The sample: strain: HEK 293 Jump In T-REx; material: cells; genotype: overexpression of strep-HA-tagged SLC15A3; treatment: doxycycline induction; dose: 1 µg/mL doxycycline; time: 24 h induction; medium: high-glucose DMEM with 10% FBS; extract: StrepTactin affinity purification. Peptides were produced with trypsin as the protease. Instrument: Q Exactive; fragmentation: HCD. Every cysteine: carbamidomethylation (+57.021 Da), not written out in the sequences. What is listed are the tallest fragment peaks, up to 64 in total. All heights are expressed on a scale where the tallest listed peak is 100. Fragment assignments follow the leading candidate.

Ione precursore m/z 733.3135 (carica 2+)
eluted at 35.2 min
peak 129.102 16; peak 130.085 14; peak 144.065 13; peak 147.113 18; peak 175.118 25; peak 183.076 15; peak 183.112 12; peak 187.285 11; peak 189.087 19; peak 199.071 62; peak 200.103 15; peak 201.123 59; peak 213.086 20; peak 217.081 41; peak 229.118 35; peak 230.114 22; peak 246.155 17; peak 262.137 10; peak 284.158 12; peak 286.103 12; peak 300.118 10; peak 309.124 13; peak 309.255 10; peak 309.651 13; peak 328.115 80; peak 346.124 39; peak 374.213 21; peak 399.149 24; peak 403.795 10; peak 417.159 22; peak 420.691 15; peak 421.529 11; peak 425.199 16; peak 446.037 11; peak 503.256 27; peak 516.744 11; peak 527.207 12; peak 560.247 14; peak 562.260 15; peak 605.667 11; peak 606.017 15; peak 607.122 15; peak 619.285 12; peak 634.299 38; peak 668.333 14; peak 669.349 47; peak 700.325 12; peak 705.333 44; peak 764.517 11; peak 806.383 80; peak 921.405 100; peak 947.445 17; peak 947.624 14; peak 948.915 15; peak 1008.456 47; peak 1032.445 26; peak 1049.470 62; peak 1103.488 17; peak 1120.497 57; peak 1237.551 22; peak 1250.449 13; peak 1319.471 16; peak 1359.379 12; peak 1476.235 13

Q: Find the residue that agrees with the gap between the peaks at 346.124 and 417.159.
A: Delta = 71.035; match: alanine (A) (residue mass 71.037).

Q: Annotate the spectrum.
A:
mz,ion
175.118,y1
189.087,a2
199.071,b2-H2O
200.103,internal AQ
217.081,b2
246.155,y2
328.115,b3-H2O
346.124,b3
374.213,y3
399.149,b4-H2O
417.159,b4
503.256,y4
527.207,b5-H2O
634.299,y5
705.333,y6
806.383,y7
921.405,y8
1032.445,y9-NH3
1049.470,y9
1120.497,y10

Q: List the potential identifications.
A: {"DTEAQDTAMEQAR": 0.99}

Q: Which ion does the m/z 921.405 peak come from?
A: Assignment for m/z 921.405: y8, i.e. the last 8 residues (DTAMEQAR), charge 1+.

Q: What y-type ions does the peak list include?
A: y1, y2, y3, y4, y5, y6, y7, y8, y9 and y10.

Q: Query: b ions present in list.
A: b2, b3 and b4.